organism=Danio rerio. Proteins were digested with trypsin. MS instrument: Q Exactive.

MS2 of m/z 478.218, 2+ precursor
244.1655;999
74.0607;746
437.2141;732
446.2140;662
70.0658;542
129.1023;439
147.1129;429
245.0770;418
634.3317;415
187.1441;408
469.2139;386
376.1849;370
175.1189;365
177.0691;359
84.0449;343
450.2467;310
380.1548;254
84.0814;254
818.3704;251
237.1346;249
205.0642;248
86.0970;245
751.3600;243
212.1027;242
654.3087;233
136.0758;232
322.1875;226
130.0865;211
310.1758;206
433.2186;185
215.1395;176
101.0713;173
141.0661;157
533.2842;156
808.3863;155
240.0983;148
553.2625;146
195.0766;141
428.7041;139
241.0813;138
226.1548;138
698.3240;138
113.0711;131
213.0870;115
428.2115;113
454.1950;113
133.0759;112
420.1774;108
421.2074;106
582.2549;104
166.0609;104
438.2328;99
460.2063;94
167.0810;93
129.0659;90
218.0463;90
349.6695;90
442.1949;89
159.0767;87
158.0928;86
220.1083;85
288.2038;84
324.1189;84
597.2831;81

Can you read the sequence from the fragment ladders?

At charge 2+, a precursor m/z of 478.218 gives a neutral mass of 954.421 Da.

With water plus a proton (19.018) as the starting point, the y ladder from the C-terminus reads:
y1 147.1129: +128.0951 = K
y2 310.1758: +163.0629 = Y
y3 438.2328: +128.0570 = Q
y4 553.2625: +115.0297 = D
y5 654.3087: +101.0462 = T
y6 751.3600: +97.0513 = P
y7 808.3863: +57.0263 = G
MH+ exceeds the last y ion by 147.04, corresponding to M(+15.99)

Assigned peptide M(+15.99)GPTDQYK, theoretical mass 954.412 Da.

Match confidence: 90%
Assignments:
74.06	immonium T
446.21	prec-CH4SO++
70.07	immonium P
129.10	y(1)-H2O
147.11	y(1)
376.18	y(6)++
177.07	a(2)
84.04	immonium Q-NH3
84.08	immonium K-NH3
205.06	b(2)
751.36	y(6)
654.31	y(5)
136.08	immonium Y
130.09	y(1)-NH3
310.18	y(2)
101.07	immonium Q
141.07	b(2)-CH4SO
808.39	y(7)
553.26	y(4)
454.20	b(5)-CH4SO
421.21	y(3)-NH3
582.25	b(6)-CH4SO
438.23	y(3)
442.19	internal PTDQ